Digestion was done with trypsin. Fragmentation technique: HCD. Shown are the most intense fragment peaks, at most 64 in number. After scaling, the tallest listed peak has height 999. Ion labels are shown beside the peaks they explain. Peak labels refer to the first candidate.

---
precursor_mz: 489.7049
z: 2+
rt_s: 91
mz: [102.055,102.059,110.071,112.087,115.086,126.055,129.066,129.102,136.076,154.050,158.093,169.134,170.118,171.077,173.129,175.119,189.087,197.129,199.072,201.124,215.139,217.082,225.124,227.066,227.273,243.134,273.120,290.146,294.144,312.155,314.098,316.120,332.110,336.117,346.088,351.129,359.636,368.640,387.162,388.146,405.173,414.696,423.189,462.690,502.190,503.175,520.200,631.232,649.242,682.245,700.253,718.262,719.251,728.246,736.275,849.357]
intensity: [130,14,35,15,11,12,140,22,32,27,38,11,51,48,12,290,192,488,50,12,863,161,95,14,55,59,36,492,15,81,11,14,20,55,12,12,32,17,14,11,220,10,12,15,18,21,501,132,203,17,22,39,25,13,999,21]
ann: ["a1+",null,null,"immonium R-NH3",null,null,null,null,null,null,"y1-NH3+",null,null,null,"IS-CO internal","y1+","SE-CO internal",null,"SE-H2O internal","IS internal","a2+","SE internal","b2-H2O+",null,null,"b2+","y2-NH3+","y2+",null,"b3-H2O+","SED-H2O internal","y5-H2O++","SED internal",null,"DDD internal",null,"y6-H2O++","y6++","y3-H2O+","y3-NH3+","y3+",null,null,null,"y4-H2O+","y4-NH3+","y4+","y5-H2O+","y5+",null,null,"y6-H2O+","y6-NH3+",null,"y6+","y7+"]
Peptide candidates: {"EISEDDDR": 0.99}
PTMs: none
Chemical formula: C37H59N11O20
Calculated monoisotopic mass: 977.3938 Da
Precursor mass error: +1.5 ppm
Backbone bonds with an ion: 7 of 7
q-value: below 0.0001
Order taken from the database: none